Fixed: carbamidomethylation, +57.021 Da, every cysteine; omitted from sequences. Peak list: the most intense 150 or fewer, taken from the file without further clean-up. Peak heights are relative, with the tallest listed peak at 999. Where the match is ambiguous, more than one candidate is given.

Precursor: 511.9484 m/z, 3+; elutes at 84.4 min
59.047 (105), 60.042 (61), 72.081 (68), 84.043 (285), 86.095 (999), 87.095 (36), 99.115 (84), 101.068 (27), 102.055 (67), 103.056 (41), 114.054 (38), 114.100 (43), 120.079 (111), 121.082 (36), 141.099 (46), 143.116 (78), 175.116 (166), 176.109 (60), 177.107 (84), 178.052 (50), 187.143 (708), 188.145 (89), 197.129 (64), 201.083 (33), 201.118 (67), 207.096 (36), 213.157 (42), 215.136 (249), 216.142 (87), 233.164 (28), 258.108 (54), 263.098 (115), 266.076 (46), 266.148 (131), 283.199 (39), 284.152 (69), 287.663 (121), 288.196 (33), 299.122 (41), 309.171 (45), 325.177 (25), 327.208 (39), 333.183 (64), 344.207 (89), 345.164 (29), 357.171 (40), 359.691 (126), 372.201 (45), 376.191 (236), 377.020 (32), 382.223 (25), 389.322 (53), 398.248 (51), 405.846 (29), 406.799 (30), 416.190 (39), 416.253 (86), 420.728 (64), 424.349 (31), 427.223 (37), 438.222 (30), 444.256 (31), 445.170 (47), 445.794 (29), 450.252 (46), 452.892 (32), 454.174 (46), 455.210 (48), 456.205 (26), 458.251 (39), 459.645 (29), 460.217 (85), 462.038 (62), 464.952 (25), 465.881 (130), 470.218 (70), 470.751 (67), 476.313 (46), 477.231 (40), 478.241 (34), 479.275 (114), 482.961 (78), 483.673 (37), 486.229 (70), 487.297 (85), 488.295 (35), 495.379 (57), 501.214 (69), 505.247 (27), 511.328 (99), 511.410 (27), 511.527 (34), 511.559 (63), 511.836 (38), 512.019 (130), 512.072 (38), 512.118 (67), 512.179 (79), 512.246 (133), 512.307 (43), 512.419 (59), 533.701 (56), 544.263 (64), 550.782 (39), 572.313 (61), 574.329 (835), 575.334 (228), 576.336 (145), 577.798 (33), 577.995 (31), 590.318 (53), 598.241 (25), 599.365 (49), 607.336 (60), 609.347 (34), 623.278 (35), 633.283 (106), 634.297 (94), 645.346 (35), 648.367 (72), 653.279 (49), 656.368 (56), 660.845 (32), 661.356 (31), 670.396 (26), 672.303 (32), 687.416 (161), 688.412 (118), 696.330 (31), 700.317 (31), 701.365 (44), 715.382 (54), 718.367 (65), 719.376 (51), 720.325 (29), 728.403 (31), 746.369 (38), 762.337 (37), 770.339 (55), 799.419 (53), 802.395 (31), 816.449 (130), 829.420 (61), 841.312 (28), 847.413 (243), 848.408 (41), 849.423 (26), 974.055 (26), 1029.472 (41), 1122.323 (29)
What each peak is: 175.116 (y1); 288.196 (y2); 416.253 (y3); 487.297 (y4); 574.329 (y5); 287.663 (y5²⁺); 687.416 (y6); 344.207 (y6²⁺); 816.449 (y7); 215.136 (b2); 477.231 (b4); 590.318 (b5); 718.367 (b6); 847.413 (b7); 398.248 (y3-H2O); 670.396 (y6-NH3); 799.419 (y7-NH3); 577.798 (y10-H2O²⁺); 197.129 (b2-H2O); 572.313 (b5-H2O); 829.420 (b7-H2O); 187.143 (a2); 258.108 (int(QE)); 357.171 (int(DLQ)); 84.043 (Imm-E-H2O); 86.095 (Imm-L/I); 102.055 (Imm-E); 120.079 (Imm-F); 188.145 (a2 13C); 216.142 (b2 13C); 488.295 (y4 13C); 575.334 (y5 13C); 576.336 (y5 13C2); 719.376 (b6 13C)
Leading candidate: TLFDLQEISAQIR (0.99)
Modified residues: none
Elemental formula: C68H112N18O22
Calculated mass: 1532.8199 Da
Cleavages seen: 10 of 12

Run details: This sample is of Morus alba origin. Sample conditions: material: suspension culture cells; extract: total protein, phenol extraction, tryptic digest; time: 48 h. Digestion enzyme: trypsin. Fragmentation was carried out by CID, with 6550 iFunnel Q-TOF LC/MS as the instrument.